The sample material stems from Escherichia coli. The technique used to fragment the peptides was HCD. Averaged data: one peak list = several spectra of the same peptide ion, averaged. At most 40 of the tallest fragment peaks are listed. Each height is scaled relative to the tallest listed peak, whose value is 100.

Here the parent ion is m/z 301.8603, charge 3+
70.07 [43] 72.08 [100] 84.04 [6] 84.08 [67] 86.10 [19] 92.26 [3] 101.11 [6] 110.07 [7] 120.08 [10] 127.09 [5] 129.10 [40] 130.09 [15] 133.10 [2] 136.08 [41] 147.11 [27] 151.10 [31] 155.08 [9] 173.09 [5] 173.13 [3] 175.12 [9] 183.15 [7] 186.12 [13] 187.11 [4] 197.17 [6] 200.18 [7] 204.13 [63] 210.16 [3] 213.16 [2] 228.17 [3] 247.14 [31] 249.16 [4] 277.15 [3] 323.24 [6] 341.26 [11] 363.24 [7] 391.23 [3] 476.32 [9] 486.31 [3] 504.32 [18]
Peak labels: 70.07 [imm(P)], 72.08 [imm(V)], 84.08 [imm(K-NH3)], 86.10 [imm(L/I)], 101.11 [a1], 127.09 [int. PG-CO], 129.10 [y1-H2O], 130.09 [y1-NH3], 136.08 [imm(Y)], 147.11 [y1], 151.10 [y3++], 155.08 [int. PG], 186.12 [y2-H2O], 187.11 [y2-NH3], 200.18 [a2], 204.13 [y2], 210.16 [b2-H2O], 213.16 [int. VI], 228.17 [b2], 249.16 [int. IY-CO], 277.15 [int. IY], 323.24 [b3-H2O], 341.26 [b3], 476.32 [a4], 486.31 [b4-H2O], 504.32 [b4]
Putative IDs: {"KVIYVPGK": 0.99}
Mods: none
Chemical formula: C44H74N10O10
Bonds covered: 6 of 7
Taxon: Escherichia coli